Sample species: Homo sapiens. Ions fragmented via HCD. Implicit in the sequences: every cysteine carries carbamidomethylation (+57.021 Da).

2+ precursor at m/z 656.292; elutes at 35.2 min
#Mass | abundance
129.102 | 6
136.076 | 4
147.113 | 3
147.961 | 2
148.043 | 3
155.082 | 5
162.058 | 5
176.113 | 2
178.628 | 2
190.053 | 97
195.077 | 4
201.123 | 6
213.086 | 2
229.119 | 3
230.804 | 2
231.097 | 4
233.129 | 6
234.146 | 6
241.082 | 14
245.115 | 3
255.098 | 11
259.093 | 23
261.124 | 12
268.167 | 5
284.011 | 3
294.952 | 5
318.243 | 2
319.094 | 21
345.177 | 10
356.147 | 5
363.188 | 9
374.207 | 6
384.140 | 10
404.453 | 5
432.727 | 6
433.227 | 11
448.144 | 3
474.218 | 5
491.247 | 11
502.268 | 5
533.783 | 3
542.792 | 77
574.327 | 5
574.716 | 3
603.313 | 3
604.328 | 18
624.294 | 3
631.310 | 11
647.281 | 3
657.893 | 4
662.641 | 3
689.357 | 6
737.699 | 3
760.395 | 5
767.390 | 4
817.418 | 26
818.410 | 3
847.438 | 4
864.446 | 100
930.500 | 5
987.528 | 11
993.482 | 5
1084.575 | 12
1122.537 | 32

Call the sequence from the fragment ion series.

The uncharged mass of the precursor at m/z 656.292 (2+) is 1310.569 Da.

y series (read from the C-terminus; start 19.018, water plus a proton):
y1 147.113: +128.095 = K
y2 234.146: +87.033 = S
y3 363.188: +129.042 = E
y4 491.247: +128.059 = Q
y5 604.328: +113.081 = L/I
y6 767.390: +163.062 = Y
y7 864.446: +97.056 = P
y8 993.482: +129.036 = E
y9 1122.537: +129.055 = E
Step from the final y ion to the whole peptide (MH+): 189.04 = M(+15.99) with the terminal +42.01

With a proton (1.007) as the starting point, the b ladder from the N-terminus reads:
b1 190.053: +189.046 = M(+15.99) with the terminal +42.01
b2 319.094: +129.041 = E
b3 448.144: +129.050 = E

matched_peptide = (+42.01)-M(+15.99)EEPYLQESK; calculated_mass = 1310.570 Da. The ladders do not distinguish L from I.

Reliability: near certain, 99%
Peaks accounted for:
147.113: y1
234.146: y2
363.188: y3
491.247: y4
604.328: y5
767.390: y6
864.446: y7
432.727: y7²⁺
993.482: y8
1122.537: y9
190.053: b1
319.094: b2
448.144: b3
129.102: y1-H2O
345.177: y3-H2O
474.218: y4-NH3
255.098: b2-CH4SO
384.140: b3-CH4SO
162.058: a1
624.294: precursor-CH4SO²⁺
647.281: precursor-H2O²⁺
231.097: internal EE-CO
233.129: internal PY-CO
241.082: internal EE-H2O
259.093: internal EE
261.124: internal PY
356.147: internal EEP
374.207: internal PYL
502.268: internal PYLQ
631.310: internal PYLQE
136.076: imm. Y